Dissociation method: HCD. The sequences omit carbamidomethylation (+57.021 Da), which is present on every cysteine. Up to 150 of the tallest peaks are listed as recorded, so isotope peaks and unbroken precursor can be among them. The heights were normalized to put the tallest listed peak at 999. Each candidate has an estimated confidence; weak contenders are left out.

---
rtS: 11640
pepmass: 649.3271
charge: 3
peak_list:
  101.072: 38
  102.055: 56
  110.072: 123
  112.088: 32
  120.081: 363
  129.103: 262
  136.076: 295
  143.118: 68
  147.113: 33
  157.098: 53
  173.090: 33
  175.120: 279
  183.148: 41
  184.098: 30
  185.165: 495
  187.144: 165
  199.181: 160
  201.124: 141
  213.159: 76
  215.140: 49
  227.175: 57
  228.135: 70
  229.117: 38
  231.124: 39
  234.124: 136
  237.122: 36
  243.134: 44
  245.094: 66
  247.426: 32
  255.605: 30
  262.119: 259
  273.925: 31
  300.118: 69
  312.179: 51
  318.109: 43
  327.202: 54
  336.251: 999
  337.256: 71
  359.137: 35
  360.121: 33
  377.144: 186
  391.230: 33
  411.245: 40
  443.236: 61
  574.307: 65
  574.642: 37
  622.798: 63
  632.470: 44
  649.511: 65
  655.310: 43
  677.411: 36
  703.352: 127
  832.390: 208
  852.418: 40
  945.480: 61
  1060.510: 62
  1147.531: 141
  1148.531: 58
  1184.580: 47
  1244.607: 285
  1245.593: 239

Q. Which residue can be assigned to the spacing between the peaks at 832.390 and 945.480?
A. A residue mass of 113.084, that of leucine or isoleucine (L/I), matches the observed gap of 113.090.

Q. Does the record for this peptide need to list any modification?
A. No, none to report.

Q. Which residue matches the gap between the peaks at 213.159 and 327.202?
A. The peaks are 114.043 apart, matching asparagine (N) with residue mass 114.043.

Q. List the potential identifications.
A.
* VINFDLPSDIEEYVHR, very high, 99%

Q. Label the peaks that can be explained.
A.
185.165 a2
120.081 F immonium
136.076 Y immonium
1244.607 y10
175.120 y1
262.119 int(NF)
832.390 y6
377.144 int(NFD)
201.124 int(DL-CO)
1147.531 y9
234.124 int(NF-CO)
703.352 y5
110.072 H immonium
213.159 b2
228.135 int(IN)
300.118 int(PSD)
574.307 y4
622.798 y10²⁺
1060.510 y8
945.480 y7
1148.531 y9 iso1
102.055 E immonium
327.202 b3
312.179 y2
215.140 int(IE-CO)
243.134 int(IE)
411.245 y3
229.117 int(DL)
112.088 R-NH3 immonium

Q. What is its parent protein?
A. ATP-dependent RNA helicase DDX3X (DDX3X, O00571), residues 513 to 528; the same sequence is also encoded elsewhere (other genes: 1).

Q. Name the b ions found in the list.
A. b2 and b3.